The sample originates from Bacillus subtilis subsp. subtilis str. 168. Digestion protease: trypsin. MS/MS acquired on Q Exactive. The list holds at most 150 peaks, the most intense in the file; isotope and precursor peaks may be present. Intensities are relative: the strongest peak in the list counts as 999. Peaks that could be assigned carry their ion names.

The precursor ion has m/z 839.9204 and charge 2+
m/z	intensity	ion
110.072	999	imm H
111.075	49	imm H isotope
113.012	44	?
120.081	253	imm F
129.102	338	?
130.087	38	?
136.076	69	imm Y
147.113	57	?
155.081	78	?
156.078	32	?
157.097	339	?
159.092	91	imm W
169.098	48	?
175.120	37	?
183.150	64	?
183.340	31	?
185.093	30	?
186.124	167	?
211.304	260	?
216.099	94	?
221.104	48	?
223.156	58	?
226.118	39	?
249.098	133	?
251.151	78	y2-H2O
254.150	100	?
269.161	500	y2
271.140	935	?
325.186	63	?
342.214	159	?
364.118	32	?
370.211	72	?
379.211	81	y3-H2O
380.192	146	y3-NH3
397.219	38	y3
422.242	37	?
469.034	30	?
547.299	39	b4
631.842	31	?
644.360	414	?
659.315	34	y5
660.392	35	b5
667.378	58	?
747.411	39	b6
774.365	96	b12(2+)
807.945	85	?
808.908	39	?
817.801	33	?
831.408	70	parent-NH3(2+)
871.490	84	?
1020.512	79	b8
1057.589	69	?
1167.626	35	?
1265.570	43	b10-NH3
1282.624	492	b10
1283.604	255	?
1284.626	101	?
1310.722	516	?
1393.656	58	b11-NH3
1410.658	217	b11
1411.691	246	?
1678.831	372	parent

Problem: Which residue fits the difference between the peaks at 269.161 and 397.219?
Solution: The separation is 128.058, consistent with glutamine (Q) at residue mass 128.059.

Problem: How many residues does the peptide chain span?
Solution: Number of residues: 13.

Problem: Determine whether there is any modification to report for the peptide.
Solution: Modifications to report: none.

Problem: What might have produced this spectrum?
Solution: RLNYISSWFDQHL
Chance of being right: 99%

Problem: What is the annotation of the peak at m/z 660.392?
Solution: m/z 660.392 is assigned as b5, that is, the first 5 residues (RLNYI), charge 1+.

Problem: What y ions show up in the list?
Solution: y2, y3 and y5.

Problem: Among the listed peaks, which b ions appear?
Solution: b4, b5, b6, b8, b10, b11 and b12.

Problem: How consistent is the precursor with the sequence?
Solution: The theoretical m/z is 839.9204, which gives an error of -0.1 ppm.